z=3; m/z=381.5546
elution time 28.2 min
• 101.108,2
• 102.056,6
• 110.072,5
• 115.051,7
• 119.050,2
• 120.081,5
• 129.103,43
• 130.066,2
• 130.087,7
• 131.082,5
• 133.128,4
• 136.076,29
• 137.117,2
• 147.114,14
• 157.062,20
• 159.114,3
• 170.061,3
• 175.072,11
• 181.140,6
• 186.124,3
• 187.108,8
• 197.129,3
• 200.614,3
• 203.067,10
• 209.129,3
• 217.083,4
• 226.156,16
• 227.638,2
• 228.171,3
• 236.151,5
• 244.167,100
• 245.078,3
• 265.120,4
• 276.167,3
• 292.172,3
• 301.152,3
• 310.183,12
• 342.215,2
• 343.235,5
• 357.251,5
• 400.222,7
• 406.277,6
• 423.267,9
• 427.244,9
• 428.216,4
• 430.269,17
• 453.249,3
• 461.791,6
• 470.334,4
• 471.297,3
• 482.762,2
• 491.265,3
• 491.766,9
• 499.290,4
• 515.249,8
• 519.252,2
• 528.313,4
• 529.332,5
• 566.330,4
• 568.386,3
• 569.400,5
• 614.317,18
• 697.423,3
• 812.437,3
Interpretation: SDEGGKVLLPK
Certainty: near certain
PTMs: none; Theoretical neutral mass: 1141.6343 Da; Precursor mass error: +6.7 ppm; Order not fixed by the main ion series: G4-K6
Fragment assignments:
147.114: y1
244.167: y2
357.251: y3
470.334: y4
569.400: y5
406.277: y8²⁺
528.313: y10²⁺
203.067: b2
129.103: y1-H2O
130.087: y1-NH3
226.156: y2-H2O
461.791: y9-H2O²⁺
175.072: a2
342.215: internal-GGKV
101.108: immonium K
102.056: immonium E
Probably mixed in: VKGDVDVSVPK (3+, m/z 381.55): b2 228.171, y3 343.235, b4 400.222, y4 430.269, b5 499.290, b6 614.317

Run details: Sampled organism(s): Homo sapiens. Experimental condition: extract: whole proteome; method: triplex SILAC (light/medium/heavy), basic reversed-phase fractionation, Q Exactive; silac mix: light DMSO, medium lenalidomide 1 uM, heavy lenalidomide 10 uM; fraction: 15. Proteins were cut into peptides with trypsin. The method of fragmentation was HCD.